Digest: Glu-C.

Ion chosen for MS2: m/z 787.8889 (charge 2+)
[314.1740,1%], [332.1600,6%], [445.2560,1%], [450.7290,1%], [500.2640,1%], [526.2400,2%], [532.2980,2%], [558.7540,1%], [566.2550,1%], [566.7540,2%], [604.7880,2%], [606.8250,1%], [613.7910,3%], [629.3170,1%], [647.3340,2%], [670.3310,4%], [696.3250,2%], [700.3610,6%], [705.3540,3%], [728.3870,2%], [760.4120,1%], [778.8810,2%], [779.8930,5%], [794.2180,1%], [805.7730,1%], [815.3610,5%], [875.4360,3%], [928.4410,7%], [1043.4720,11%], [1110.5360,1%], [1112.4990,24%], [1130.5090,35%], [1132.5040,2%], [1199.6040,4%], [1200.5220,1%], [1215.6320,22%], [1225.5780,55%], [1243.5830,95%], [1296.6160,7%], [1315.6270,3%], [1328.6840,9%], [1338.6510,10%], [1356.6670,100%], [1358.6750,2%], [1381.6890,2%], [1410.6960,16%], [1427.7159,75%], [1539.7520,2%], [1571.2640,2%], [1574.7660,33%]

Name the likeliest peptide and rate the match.
DNNRSLDLDSIIAE, 0.85

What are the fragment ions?
314.17 -> y3-H2O, 532.30 -> y5, 613.79 -> b11-NH3 2+, 629.32 -> y6-H2O, 647.33 -> y6, 670.33 -> b12-NH3 2+, 705.35 -> b13-H2O 2+, 760.41 -> y7, 778.88 -> p-H2O 2+, 815.36 -> b7, 875.44 -> y8, 928.44 -> b8, 1043.47 -> b9, 1112.50 -> b10-H2O, 1130.51 -> b10, 1225.58 -> b11-H2O, 1243.58 -> b11, 1328.68 -> y12-NH3, 1338.65 -> b12-H2O, 1356.67 -> b12, 1410.70 -> b13-NH3, 1427.72 -> b13, 1574.77 -> p

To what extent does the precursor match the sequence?
Since the calculated m/z is 787.8865, the error works out to +3.1 ppm.

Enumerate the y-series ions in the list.
y5, y6, y7 and y8.